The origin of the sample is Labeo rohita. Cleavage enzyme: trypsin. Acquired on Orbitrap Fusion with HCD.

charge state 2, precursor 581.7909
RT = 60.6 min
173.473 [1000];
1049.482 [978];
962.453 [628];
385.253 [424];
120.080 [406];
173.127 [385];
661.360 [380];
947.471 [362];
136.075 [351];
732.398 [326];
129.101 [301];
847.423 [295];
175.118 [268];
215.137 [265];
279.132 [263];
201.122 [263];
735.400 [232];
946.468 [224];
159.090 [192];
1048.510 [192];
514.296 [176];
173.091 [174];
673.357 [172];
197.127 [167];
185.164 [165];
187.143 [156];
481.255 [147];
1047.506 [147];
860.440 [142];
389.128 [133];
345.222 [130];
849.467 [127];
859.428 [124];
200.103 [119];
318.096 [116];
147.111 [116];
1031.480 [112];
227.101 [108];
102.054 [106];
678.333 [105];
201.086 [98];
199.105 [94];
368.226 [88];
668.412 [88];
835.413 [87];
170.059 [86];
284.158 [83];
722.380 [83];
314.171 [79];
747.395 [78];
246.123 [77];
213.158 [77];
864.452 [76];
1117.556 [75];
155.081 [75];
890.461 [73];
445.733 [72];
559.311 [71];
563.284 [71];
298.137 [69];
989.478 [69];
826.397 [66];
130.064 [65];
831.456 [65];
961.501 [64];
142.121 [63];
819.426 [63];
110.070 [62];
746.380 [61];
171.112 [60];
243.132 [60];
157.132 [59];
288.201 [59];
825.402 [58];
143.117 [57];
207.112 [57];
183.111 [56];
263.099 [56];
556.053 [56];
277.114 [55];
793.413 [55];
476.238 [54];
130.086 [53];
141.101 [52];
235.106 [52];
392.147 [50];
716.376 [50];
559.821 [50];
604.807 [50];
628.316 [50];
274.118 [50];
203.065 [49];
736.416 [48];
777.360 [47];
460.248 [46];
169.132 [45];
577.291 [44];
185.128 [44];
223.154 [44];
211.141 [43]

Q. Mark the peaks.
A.
  1049.48 y9
  962.45 y8
  385.25 y3
  120.08 imm. F
  173.13 a2
  661.36 y5
  732.40 y6
  847.42 y7
  175.12 y1
  201.12 b2
  514.30 y4
  389.13 internal SDDA
  1031.48 y9-H2O
  102.05 imm. E
  368.23 y3-NH3
  298.14 b3-H2O
  288.20 y2
  183.11 b2-H2O

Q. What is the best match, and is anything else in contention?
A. ISDDAFEPLR
Conf.: secure, 99%
Further peaks fit a co-eluting peptide: ITSWNVDGLR/2 at m/z 580.81, with b2 215.14, y3 345.22, y4 460.25, y6 673.36, y8 946.47